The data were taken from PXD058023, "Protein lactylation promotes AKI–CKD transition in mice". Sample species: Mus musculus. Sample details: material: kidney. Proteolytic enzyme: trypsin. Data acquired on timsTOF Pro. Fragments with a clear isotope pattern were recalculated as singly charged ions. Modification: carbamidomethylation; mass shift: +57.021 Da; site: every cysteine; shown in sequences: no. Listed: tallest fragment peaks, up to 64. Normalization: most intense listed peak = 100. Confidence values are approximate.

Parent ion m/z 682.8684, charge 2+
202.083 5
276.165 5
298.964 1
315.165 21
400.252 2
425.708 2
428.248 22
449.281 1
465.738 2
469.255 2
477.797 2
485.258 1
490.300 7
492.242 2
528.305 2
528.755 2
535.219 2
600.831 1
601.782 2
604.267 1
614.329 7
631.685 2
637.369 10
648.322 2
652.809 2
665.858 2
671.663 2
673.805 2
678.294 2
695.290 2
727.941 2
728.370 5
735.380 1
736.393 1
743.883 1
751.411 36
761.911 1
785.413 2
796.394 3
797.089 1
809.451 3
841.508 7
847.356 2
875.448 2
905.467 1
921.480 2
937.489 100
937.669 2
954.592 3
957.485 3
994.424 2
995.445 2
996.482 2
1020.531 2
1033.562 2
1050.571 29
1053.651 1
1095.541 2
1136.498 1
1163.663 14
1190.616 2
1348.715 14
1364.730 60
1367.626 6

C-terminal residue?
Arginine [R].

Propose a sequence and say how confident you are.
- SNLIWNFK(+86.04)TR: 90%

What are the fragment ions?
202.083: b2
276.165: y2
315.165: b3
400.252: a4
428.248: b4
469.255: y6^2
490.300: y3
614.329: b5
637.369: y4
728.370: b6
751.411: y5
875.448: b7
937.489: y6
1033.562: y7-NH3
1050.571: y7
1163.663: y8
1190.616: b9
1364.730: precursor

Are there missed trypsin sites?
Count: 0.

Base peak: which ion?
Assignment for m/z 937.489: y6, i.e. the last 6 residues (WNFKTR), charge 1+.

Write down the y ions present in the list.
y2, y3, y4, y5, y6, y7 and y8.